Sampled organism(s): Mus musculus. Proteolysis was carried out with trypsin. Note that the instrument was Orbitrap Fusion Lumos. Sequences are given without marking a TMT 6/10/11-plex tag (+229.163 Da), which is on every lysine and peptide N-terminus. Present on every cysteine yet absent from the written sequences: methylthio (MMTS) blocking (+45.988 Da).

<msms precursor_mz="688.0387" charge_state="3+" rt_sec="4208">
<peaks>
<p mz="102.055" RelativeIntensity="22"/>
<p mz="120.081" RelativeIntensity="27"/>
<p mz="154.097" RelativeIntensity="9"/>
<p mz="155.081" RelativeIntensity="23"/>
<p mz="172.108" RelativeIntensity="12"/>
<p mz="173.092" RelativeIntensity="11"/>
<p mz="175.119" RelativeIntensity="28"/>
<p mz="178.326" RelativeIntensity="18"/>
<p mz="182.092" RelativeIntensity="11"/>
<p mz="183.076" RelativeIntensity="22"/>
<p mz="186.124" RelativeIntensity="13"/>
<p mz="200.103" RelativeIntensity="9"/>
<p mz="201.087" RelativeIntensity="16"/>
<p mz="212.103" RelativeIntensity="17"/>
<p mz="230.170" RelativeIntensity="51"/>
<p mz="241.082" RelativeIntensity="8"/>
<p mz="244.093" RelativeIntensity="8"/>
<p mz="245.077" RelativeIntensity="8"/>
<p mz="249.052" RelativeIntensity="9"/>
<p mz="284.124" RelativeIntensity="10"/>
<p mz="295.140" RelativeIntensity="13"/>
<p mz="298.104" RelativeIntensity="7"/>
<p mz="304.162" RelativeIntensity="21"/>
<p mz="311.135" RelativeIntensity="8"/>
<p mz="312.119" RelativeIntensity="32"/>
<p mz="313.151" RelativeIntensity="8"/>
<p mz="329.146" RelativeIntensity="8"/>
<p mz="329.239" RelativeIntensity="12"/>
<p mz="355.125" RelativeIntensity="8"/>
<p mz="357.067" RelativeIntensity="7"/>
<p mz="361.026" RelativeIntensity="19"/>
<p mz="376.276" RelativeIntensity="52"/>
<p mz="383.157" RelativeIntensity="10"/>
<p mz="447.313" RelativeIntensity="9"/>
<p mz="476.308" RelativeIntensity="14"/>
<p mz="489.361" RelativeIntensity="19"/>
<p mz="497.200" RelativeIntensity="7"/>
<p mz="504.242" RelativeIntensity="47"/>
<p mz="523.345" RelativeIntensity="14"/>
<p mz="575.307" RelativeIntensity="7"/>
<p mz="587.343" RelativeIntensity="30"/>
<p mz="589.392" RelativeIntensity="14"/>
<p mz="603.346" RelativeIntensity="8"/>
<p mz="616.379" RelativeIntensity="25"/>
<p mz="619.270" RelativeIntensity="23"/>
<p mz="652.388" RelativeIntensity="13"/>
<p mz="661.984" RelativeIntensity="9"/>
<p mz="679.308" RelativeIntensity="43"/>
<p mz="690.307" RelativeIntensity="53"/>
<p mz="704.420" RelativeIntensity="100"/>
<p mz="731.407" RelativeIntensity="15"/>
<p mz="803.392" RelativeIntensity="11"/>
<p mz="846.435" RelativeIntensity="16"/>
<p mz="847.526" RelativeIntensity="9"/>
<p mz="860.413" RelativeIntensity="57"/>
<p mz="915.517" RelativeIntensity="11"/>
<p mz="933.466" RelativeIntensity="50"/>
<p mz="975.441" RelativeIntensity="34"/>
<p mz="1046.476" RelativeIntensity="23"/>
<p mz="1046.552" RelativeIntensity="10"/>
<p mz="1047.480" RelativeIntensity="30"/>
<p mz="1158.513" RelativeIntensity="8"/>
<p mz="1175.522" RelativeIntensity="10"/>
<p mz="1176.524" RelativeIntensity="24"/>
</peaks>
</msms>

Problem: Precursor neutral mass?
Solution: Neutral mass = 3 × (m/z − 1.00728) = 2061.094 Da.

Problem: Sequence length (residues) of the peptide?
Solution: Residue count: 17.

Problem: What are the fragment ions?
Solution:
m/z 175.119: y1
m/z 616.379: y6
m/z 731.407: y7
m/z 846.435: y8
m/z 933.466: y9
m/z 1046.552: y10
m/z 329.239: b1
m/z 476.308: b2
m/z 589.392: b3
m/z 704.420: b4
m/z 915.517: b6
m/z 295.140: int PNT-H2O
m/z 313.151: int PNT
m/z 120.081: immonium F
m/z 230.170: intact tag

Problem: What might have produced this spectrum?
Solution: {"VFLDPNTLSDDGTVALR": "firm"}